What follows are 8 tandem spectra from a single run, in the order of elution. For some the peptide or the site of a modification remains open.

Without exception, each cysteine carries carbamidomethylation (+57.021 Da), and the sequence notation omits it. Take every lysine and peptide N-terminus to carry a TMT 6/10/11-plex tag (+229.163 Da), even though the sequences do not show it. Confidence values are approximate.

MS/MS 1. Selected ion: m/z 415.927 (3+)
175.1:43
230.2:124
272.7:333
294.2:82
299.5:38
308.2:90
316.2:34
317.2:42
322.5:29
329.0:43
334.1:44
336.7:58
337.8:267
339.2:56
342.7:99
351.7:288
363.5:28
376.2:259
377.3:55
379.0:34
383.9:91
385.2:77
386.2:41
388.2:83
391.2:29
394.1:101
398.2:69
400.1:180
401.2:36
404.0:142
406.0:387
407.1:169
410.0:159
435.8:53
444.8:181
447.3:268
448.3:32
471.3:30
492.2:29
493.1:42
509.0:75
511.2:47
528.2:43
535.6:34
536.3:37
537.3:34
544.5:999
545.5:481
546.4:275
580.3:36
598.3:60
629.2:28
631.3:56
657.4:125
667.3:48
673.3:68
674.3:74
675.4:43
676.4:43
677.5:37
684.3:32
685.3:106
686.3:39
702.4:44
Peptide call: RAASSPAK
Confidence: 90%
Monoisotopic mass: 1244.7607 Da
Intensity explained: 48%
Bond coverage: 5 of 7
From protein: Adiponectin receptor protein 1 (Adipor1, Q91VH1)
Neutral mass: 1244.759 Da
Labelled peaks:
175.1:43 = none
230.2:124 = none
272.7:333 = y3^2
294.2:82 = none
299.5:38 = none
308.2:90 = b4^2
316.2:34 = none
317.2:42 = none
322.5:29 = none
329.0:43 = none
334.1:44 = none
336.7:58 = none
337.8:267 = none
339.2:56 = none
342.7:99 = b5-18^2
351.7:288 = b5^2
363.5:28 = none
376.2:259 = y1
377.3:55 = y1+i
379.0:34 = none
383.9:91 = none
385.2:77 = none
386.2:41 = none
388.2:83 = none
391.2:29 = none
394.1:101 = none
398.2:69 = none
400.1:180 = b6^2
401.2:36 = none
404.0:142 = none
406.0:387 = none
407.1:169 = none
410.0:159 = p-18^3
435.8:53 = none
444.8:181 = none
447.3:268 = y2
448.3:32 = y2+i
471.3:30 = none
492.2:29 = none
493.1:42 = none
509.0:75 = none
511.2:47 = none
528.2:43 = b3
535.6:34 = none
536.3:37 = none
537.3:34 = none
544.5:999 = y3
545.5:481 = y3+i
546.4:275 = none
580.3:36 = none
598.3:60 = none
629.2:28 = none
631.3:56 = y4
657.4:125 = none
667.3:48 = none
673.3:68 = none
674.3:74 = none
675.4:43 = none
676.4:43 = none
677.5:37 = none
684.3:32 = none
685.3:106 = none
686.3:39 = none
702.4:44 = b5

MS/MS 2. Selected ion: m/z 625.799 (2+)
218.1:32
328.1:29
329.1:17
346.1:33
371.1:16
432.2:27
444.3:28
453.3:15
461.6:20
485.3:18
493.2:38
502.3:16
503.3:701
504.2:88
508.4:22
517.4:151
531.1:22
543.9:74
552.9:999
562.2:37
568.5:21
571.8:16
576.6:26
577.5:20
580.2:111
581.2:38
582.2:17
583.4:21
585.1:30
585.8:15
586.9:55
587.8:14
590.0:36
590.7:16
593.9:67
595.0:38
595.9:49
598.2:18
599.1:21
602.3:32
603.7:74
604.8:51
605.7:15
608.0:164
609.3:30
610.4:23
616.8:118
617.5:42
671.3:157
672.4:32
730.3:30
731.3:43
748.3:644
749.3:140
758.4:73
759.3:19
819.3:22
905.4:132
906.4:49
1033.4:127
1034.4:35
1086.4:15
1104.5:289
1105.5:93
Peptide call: DSAPASM[+15.9949]QAQ
Confidence: 99%
Monoisotopic mass: 1249.5812 Da
Intensity explained: 56%
Bond coverage: 7 of 9
From protein: Large ribosomal subunit protein mL43 (Mrpl43, Q5RL20)
Neutral mass: 1249.583 Da
Labelled peaks:
218.1:32 = y2
328.1:29 = y3-18
329.1:17 = none
346.1:33 = y3
371.1:16 = none
432.2:27 = b2
444.3:28 = none
453.3:15 = none
461.6:20 = none
485.3:18 = none
493.2:38 = y4
502.3:16 = none
503.3:701 = b3
504.2:88 = b3+i
508.4:22 = none
517.4:151 = none
531.1:22 = none
543.9:74 = none
552.9:999 = none
562.2:37 = y5-18
568.5:21 = none
571.8:16 = none
576.6:26 = none
577.5:20 = none
580.2:111 = y5
581.2:38 = y5+i
582.2:17 = none
583.4:21 = none
585.1:30 = none
585.8:15 = none
586.9:55 = none
587.8:14 = none
590.0:36 = none
590.7:16 = none
593.9:67 = none
595.0:38 = none
595.9:49 = none
598.2:18 = none
599.1:21 = none
602.3:32 = none
603.7:74 = none
604.8:51 = none
605.7:15 = none
608.0:164 = none
609.3:30 = none
610.4:23 = none
616.8:118 = p-18^2
617.5:42 = none
671.3:157 = b5
672.4:32 = b5+i
730.3:30 = none
731.3:43 = y7-17
748.3:644 = y7
749.3:140 = y7+i
758.4:73 = b6
759.3:19 = b6+i
819.3:22 = y8
905.4:132 = b7
906.4:49 = none
1033.4:127 = b8
1034.4:35 = b8+i
1086.4:15 = none
1104.5:289 = b9
1105.5:93 = b9+i

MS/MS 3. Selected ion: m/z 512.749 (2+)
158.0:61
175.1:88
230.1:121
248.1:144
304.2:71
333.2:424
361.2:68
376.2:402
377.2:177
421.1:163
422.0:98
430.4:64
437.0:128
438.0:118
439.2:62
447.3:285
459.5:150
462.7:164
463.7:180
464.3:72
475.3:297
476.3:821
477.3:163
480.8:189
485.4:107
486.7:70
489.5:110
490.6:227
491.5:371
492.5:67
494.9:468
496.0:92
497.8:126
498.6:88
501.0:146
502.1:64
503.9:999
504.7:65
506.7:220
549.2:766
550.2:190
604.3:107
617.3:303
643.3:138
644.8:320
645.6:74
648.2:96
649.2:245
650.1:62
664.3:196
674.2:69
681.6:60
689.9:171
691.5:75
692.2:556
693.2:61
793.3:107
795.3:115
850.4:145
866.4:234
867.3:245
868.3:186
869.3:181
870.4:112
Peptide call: MDSTEGR
Confidence: 75%
Not ruled out: MSDESAR [5%]
The evidence is split between these peptides.
Neutral mass: 1023.483 Da
Labelled peaks for the leading candidate:
158.0:61 = y1-17
175.1:88 = y1
230.1:121 = none
248.1:144 = none
304.2:71 = none
333.2:424 = a1
361.2:68 = none
376.2:402 = none
377.2:177 = none
421.1:163 = none
422.0:98 = none
430.4:64 = none
437.0:128 = none
438.0:118 = none
439.2:62 = none
447.3:285 = none
459.5:150 = none
462.7:164 = none
463.7:180 = none
464.3:72 = none
475.3:297 = none
476.3:821 = b2
477.3:163 = b2+i
480.8:189 = none
485.4:107 = none
486.7:70 = none
489.5:110 = none
490.6:227 = none
491.5:371 = none
492.5:67 = none
494.9:468 = none
496.0:92 = none
497.8:126 = none
498.6:88 = none
501.0:146 = none
502.1:64 = none
503.9:999 = p-18^2
504.7:65 = none
506.7:220 = none
549.2:766 = y5
550.2:190 = y5+i
604.3:107 = none
617.3:303 = none
643.3:138 = none
644.8:320 = none
645.6:74 = none
648.2:96 = none
649.2:245 = none
650.1:62 = none
664.3:196 = y6 or b4
674.2:69 = none
681.6:60 = none
689.9:171 = none
691.5:75 = none
692.2:556 = none
693.2:61 = none
793.3:107 = b5
795.3:115 = none
850.4:145 = b6
866.4:234 = none
867.3:245 = none
868.3:186 = none
869.3:181 = none
870.4:112 = none

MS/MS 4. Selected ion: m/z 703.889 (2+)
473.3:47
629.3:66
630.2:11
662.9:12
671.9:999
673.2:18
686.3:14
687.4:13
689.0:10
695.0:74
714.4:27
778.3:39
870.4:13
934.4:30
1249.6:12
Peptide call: GNLDM[+15.9949]SAPK
Confidence: 90%
Monoisotopic mass: 1405.7641 Da
Intensity explained: 19%
Bond coverage: 2 of 8
From protein: AHNAK nucleoprotein (Ahnak, E9Q616)
Neutral mass: 1405.763 Da
Labelled peaks:
473.3:47 = y2
629.3:66 = b4
630.2:11 = b4+i
662.9:12 = none
671.9:999 = none
673.2:18 = none
686.3:14 = none
687.4:13 = none
689.0:10 = none
695.0:74 = p-18^2
714.4:27 = none
778.3:39 = y5
870.4:13 = none
934.4:30 = b7
1249.6:12 = none

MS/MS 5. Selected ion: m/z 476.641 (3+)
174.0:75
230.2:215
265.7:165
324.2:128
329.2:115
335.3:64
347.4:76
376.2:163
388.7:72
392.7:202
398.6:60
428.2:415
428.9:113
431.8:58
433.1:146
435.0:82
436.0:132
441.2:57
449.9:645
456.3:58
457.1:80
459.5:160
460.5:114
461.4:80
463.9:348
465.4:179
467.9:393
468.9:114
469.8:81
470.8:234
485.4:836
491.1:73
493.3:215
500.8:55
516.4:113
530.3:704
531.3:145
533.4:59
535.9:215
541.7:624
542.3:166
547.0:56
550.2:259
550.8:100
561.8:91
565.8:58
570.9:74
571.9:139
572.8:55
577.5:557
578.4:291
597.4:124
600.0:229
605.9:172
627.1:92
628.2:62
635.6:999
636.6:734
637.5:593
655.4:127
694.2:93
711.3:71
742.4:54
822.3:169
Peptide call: VVLNSRPGK
Confidence: 95%
Monoisotopic mass: 1426.9026 Da
Intensity explained: 24%
Bond coverage: 7 of 8
From protein: Prostaglandin reductase 2 (Ptgr2, Q8VDQ1)
Neutral mass: 1426.901 Da
Labelled peaks:
174.0:75 = none
230.2:215 = none
265.7:165 = y3^2
324.2:128 = none
329.2:115 = b1
335.3:64 = none
347.4:76 = none
376.2:163 = y1
388.7:72 = none
392.7:202 = none
398.6:60 = none
428.2:415 = b2
428.9:113 = none
431.8:58 = none
433.1:146 = y2
435.0:82 = none
436.0:132 = none
441.2:57 = none
449.9:645 = b6^2
456.3:58 = none
457.1:80 = none
459.5:160 = none
460.5:114 = none
461.4:80 = none
463.9:348 = none
465.4:179 = none
467.9:393 = none
468.9:114 = none
469.8:81 = none
470.8:234 = p-18^3
485.4:836 = none
491.1:73 = none
493.3:215 = none
500.8:55 = y7^2
516.4:113 = none
530.3:704 = y3
531.3:145 = y3+i
533.4:59 = none
535.9:215 = none
541.7:624 = none
542.3:166 = none
547.0:56 = none
550.2:259 = y8^2
550.8:100 = none
561.8:91 = none
565.8:58 = none
570.9:74 = none
571.9:139 = none
572.8:55 = none
577.5:557 = none
578.4:291 = none
597.4:124 = none
600.0:229 = none
605.9:172 = none
627.1:92 = none
628.2:62 = none
635.6:999 = none
636.6:734 = none
637.5:593 = none
655.4:127 = b4
694.2:93 = none
711.3:71 = none
742.4:54 = b5
822.3:169 = none

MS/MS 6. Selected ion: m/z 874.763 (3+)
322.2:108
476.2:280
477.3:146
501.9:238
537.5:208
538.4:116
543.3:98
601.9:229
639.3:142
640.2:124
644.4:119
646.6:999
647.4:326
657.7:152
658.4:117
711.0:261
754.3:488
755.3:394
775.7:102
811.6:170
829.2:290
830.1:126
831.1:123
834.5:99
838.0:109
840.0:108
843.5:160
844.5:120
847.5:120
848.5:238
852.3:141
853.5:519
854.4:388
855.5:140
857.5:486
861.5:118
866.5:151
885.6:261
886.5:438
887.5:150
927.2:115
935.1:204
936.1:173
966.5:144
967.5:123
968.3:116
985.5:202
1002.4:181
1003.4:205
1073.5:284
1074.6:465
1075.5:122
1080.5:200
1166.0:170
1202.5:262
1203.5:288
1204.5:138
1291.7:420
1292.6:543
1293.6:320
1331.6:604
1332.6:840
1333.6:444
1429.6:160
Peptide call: IEATDQDAEEPNNLVDYSITR
Confidence: 99%
Monoisotopic mass: 2621.2660 Da
Intensity explained: 38%
Bond coverage: 12 of 20
From protein: Cadherin-related family member 1 (Cdhr1, Q8VHP6)
Neutral mass: 2621.267 Da
Labelled peaks:
322.2:108 = none
476.2:280 = y4
477.3:146 = none
501.9:238 = none
537.5:208 = none
538.4:116 = none
543.3:98 = b3
601.9:229 = none
639.3:142 = y5
640.2:124 = none
644.4:119 = b4
646.6:999 = y11^2
647.4:326 = none
657.7:152 = none
658.4:117 = none
711.0:261 = y12^2
754.3:488 = y6
755.3:394 = none
775.7:102 = y13^2
811.6:170 = none
829.2:290 = b13^2
830.1:126 = none
831.1:123 = none
834.5:99 = none
838.0:109 = none
840.0:108 = none
843.5:160 = none
844.5:120 = none
847.5:120 = none
848.5:238 = none
852.3:141 = none
853.5:519 = y7
854.4:388 = none
855.5:140 = none
857.5:486 = none
861.5:118 = none
866.5:151 = none
885.6:261 = b14^2
886.5:438 = none
887.5:150 = none
927.2:115 = none
935.1:204 = b15^2
936.1:173 = none
966.5:144 = y8
967.5:123 = none
968.3:116 = none
985.5:202 = b7-17
1002.4:181 = b7
1003.4:205 = none
1073.5:284 = b8
1074.6:465 = none
1075.5:122 = none
1080.5:200 = y9
1166.0:170 = none
1202.5:262 = b9
1203.5:288 = none
1204.5:138 = none
1291.7:420 = y11
1292.6:543 = none
1293.6:320 = none
1331.6:604 = b10
1332.6:840 = none
1333.6:444 = none
1429.6:160 = none

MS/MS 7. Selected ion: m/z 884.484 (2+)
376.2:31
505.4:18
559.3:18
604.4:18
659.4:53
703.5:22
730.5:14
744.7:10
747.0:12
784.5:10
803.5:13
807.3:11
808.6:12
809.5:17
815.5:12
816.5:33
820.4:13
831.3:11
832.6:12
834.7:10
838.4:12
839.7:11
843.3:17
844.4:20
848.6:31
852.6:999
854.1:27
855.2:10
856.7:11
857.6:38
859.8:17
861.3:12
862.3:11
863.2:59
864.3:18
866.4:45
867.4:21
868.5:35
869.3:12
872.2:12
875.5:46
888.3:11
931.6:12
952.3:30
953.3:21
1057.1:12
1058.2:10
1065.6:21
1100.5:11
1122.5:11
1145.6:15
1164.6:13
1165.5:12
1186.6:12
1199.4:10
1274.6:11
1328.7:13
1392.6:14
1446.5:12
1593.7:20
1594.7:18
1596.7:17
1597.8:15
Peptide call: SIEMM[+15.9949]DIVVEK
Confidence: 50%
Not ruled out: SIEM[+15.9949]MDIVVEK [35%]
Localization is not certain.
From protein: Potassium voltage-gated channel subfamily B member 1 (Kcnb1, Q03717)
Neutral mass: 1766.953 Da
Labelled peaks for the leading candidate:
376.2:31 = y1
505.4:18 = none
559.3:18 = none
604.4:18 = none
659.4:53 = none
703.5:22 = y4
730.5:14 = none
744.7:10 = none
747.0:12 = none
784.5:10 = none
803.5:13 = none
807.3:11 = none
808.6:12 = none
809.5:17 = none
815.5:12 = none
816.5:33 = y5
820.4:13 = none
831.3:11 = none
832.6:12 = none
834.7:10 = none
838.4:12 = none
839.7:11 = none
843.3:17 = none
844.4:20 = none
848.6:31 = none
852.6:999 = none
854.1:27 = none
855.2:10 = none
856.7:11 = none
857.6:38 = none
859.8:17 = none
861.3:12 = none
862.3:11 = none
863.2:59 = none
864.3:18 = none
866.4:45 = none
867.4:21 = none
868.5:35 = none
869.3:12 = none
872.2:12 = none
875.5:46 = p-18^2
888.3:11 = none
931.6:12 = none
952.3:30 = b6
953.3:21 = b6+i
1057.1:12 = none
1058.2:10 = none
1065.6:21 = b7
1100.5:11 = none
1122.5:11 = none
1145.6:15 = none
1164.6:13 = none
1165.5:12 = none
1186.6:12 = none
1199.4:10 = none
1274.6:11 = none
1328.7:13 = none
1392.6:14 = none
1446.5:12 = none
1593.7:20 = none
1594.7:18 = none
1596.7:17 = none
1597.8:15 = none

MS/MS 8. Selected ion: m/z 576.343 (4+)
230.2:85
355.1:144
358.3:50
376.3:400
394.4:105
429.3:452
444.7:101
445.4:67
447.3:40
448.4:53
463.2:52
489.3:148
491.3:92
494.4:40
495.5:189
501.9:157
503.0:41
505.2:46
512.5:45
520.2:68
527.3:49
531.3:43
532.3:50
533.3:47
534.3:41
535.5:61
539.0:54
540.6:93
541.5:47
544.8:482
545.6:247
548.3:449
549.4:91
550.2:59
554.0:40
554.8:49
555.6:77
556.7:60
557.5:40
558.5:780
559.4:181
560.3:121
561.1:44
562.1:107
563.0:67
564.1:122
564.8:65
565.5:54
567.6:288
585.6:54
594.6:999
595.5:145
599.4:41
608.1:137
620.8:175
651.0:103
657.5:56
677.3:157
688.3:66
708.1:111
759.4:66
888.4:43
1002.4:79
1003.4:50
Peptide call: TVEEAENIVVTTGVVRK
Confidence: 99%
Monoisotopic mass: 2301.3310 Da
Intensity explained: 46%
Bond coverage: 9 of 16
From protein: Gamma-synuclein (Sncg, Q9Z0F7)
Neutral mass: 2301.343 Da
Labelled peaks:
230.2:85 = none
355.1:144 = none
358.3:50 = none
376.3:400 = y1
394.4:105 = y5^2
429.3:452 = none
444.7:101 = y6^2 or b6^2
445.4:67 = none
447.3:40 = none
448.4:53 = none
463.2:52 = none
489.3:148 = none
491.3:92 = none
494.4:40 = none
495.5:189 = y7^2
501.9:157 = b7^2
503.0:41 = none
505.2:46 = none
512.5:45 = none
520.2:68 = none
527.3:49 = none
531.3:43 = a3
532.3:50 = y2
533.3:47 = none
534.3:41 = none
535.5:61 = none
539.0:54 = none
540.6:93 = none
541.5:47 = none
544.8:482 = y8^2
545.6:247 = none
548.3:449 = none
549.4:91 = none
550.2:59 = none
554.0:40 = none
554.8:49 = none
555.6:77 = none
556.7:60 = none
557.5:40 = none
558.5:780 = b8^2
559.4:181 = none
560.3:121 = none
561.1:44 = none
562.1:107 = none
563.0:67 = none
564.1:122 = none
564.8:65 = none
565.5:54 = none
567.6:288 = none
585.6:54 = none
594.6:999 = y9^2
595.5:145 = none
599.4:41 = none
608.1:137 = b9^2
620.8:175 = none
651.0:103 = y10^2
657.5:56 = b10^2
677.3:157 = none
688.3:66 = b4
708.1:111 = y11^2 or b11^2
759.4:66 = b5
888.4:43 = none
1002.4:79 = b7
1003.4:50 = b7+i

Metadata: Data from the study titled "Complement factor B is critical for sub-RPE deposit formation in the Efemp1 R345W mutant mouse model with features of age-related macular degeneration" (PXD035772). The sample was sourced from Mus musculus. The enzyme used for digestion was trypsin. Note that the data were acquired on Orbitrap Fusion Lumos with CID fragmentation. Fragments were measured at unit resolution, so match them within 0.5 m/z.